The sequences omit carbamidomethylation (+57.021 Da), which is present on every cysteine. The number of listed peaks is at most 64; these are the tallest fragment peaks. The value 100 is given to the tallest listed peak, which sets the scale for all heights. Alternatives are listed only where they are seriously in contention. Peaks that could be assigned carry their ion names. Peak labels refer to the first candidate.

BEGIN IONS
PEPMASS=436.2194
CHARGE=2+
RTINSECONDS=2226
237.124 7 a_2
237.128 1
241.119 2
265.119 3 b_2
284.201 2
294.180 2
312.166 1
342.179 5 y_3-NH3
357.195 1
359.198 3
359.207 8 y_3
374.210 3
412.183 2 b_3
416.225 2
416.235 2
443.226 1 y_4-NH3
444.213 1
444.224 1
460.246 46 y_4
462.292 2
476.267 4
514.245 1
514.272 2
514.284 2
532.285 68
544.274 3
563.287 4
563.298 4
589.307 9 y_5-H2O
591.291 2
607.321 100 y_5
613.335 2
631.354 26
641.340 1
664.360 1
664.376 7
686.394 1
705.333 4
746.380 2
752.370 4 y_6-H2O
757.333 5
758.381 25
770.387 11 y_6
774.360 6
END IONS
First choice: TYFTPSR
Match confidence: 0.95
Competing matches: n/a
Modifications: none
Precursor error: +0.8 ppm
Backbone bonds with an ion: 4 of 6
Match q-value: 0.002
Observed mass: 870.424 Da
Residues whose order the peaks leave open: P5-R7

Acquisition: Digested with trypsin. The instrument was timsTOF HT.